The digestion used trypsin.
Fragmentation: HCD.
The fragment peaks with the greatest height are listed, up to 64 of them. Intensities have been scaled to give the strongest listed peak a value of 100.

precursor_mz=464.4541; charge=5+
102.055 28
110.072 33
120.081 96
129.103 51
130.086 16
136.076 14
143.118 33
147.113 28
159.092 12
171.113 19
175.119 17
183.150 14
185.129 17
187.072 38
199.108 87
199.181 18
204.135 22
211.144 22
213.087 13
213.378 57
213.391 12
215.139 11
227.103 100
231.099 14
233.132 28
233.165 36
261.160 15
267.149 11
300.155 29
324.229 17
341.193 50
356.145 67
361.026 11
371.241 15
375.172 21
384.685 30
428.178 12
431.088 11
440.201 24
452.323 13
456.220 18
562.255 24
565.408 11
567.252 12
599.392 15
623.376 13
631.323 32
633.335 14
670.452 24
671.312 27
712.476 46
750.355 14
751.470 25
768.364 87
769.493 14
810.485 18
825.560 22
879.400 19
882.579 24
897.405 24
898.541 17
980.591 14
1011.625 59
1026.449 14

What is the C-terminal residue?
Lysine [K].

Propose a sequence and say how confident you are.
FLKPLLIGELAPEEPSQDHGK [0.99]

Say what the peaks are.
* 102.055 = immonium E
* 110.072 = immonium H
* 120.081 = immonium F
* 129.103 = y_1-H2O
* 130.086 = y_1-NH3
* 143.118 = IG-CO internal
* 147.113 = y_1
* 171.113 = IG internal
* 183.150 = PL-CO internal
* 185.129 = LA internal
* 187.072 = GE internal
* 199.108 = PE-CO internal
* 204.135 = y_2
* 211.144 = PL internal
* 227.103 = PE internal
* 233.165 = a_2
* 261.160 = b_2
* 300.155 = IGE internal
* 324.229 = PLL internal
* 341.193 = y_3
* 356.145 = PEE internal
* 371.241 = b_3-H2O
* 375.172 = y_10+++
* 384.685 = y_7++
* 428.178 = PSQD internal
* 440.201 = y_8-H2O++
* 452.323 = LKPL internal
* 456.220 = y_4
* 562.255 = y_10++
* 567.252 = y_5-NH3
* 599.392 = b_5
* 623.376 = PLLIGE internal
* 671.312 = y_6
* 712.476 = b_6
* 750.355 = y_7-H2O
* 768.364 = y_7
* 825.560 = b_7
* 879.400 = y_8-H2O
* 882.579 = b_8
* 897.405 = y_8
* 1011.625 = b_9
* 1026.449 = y_9

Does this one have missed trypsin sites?
No.